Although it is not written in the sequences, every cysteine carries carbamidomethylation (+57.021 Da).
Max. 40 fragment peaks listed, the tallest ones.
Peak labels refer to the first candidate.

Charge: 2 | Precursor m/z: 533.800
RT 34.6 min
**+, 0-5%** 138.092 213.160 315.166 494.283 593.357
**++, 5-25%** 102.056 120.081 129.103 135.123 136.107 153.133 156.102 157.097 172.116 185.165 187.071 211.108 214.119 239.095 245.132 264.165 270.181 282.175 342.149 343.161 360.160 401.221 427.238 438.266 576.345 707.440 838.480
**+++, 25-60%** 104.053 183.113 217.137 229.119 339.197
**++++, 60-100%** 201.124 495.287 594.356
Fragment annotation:
| m/z | ion |
|---|---|
| 102.056 | a1 |
| 104.053 | Imm-M |
| 129.103 | VG-CO internal |
| 135.123 | y1-H2O |
| 136.107 | y1-NH3 |
| 153.133 | y1 |
| 157.097 | VG internal |
| 185.165 | IV-CO internal |
| 187.071 | GE internal |
| 201.124 | a2 |
| 211.108 | b2-H2O |
| 213.160 | IV internal |
| 214.119 | GVG internal |
| 217.137 | MI-CO internal |
| 229.119 | b2 |
| 245.132 | MI internal |
| 264.165 | y2-H2O |
| 270.181 | IVG internal |
| 282.175 | y2 |
| 339.197 | y3 |
| 342.149 | b3-H2O |
| 343.161 | GVGE internal |
| 360.160 | b3 |
| 401.221 | MIVG internal |
| 438.266 | y4 |
| 495.287 | y5 |
| 576.345 | y6-H2O |
| 594.356 | y6 |
| 707.440 | y7 |
| 838.480 | y8 |
Peptide call: EVMIVGVGEK(+6.02) [0.99]
Chemical formula: C40[13C]6H81N11O15S
Calculated mass: 1065.5836 Da
Cleavages seen: 8 of 9
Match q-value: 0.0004
Protein's organism: Mus musculus
Residues whose order the peaks leave open: E1-V2

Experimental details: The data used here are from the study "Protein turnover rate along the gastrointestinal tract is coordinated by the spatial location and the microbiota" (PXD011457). Sample species: Mus musculus. The study measures protein turnover and expression of intestinal epithelial cell proteins in mice by in vivo stable isotope labelling over time. Five intestinal segments are compared, and germ-free mice are compared with conventionally raised mice. Conditions of this sample: treatment: germ-free. Proteins were subjected to digestion with trypsin. Fragmented by HCD.